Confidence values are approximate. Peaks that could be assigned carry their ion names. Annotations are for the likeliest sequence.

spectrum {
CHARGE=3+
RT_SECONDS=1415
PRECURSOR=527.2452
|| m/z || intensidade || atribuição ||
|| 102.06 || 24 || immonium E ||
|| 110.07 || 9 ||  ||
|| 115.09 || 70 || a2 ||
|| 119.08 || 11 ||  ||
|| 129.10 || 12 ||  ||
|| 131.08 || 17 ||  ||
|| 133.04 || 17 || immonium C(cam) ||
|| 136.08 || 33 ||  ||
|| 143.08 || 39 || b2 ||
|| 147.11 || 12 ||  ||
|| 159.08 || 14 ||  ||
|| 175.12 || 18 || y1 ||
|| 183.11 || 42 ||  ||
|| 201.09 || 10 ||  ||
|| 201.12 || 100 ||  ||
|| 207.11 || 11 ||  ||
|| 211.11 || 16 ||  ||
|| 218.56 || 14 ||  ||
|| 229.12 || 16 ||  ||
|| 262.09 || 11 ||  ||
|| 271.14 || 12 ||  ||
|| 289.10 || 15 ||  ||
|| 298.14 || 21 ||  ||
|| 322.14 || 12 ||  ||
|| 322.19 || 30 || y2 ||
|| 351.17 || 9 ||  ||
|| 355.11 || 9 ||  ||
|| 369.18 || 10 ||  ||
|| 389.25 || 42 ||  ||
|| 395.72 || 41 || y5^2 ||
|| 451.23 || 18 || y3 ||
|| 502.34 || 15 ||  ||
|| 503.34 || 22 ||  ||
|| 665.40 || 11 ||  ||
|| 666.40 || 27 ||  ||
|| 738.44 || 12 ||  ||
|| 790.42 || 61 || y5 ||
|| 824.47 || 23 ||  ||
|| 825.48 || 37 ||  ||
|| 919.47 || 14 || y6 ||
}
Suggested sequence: AAETC[Carbamidomethyl]QEPK[GG]EFR, confident, 99%
Modified residues: carbamidomethylation on C5 and a diglycine remnant of ubiquitin on K9
Elemental formula: C65H102N20O24S
Precursor mass error: +2.6 ppm
Backbone bonds with an ion: 6 of 11
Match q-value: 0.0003
Taxon: Homo sapiens
Residues the ladder does not order: E3-Q6, P8-K9

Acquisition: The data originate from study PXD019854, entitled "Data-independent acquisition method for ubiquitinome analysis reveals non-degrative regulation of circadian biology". Species sampled: Homo sapiens. The study develops a data-independent acquisition workflow for antibody-enriched diGly (ubiquitin remnant) peptides and applies it to TNF signaling and the circadian ubiquitinome in human cell lines. Conditions of this sample: strain: U2OS; material: cells; treatment: MG132 (proteasome inhibitor); dose: 10 µM; time: 4 h; medium: DMEM with 10% fetal bovine serum; extract: diGly (K-ε-GG) antibody enrichment; fraction: pool P2. The proteins had been digested by trypsin. The peptide ions were fragmented by HCD; the mass spectrometer was Q Exactive.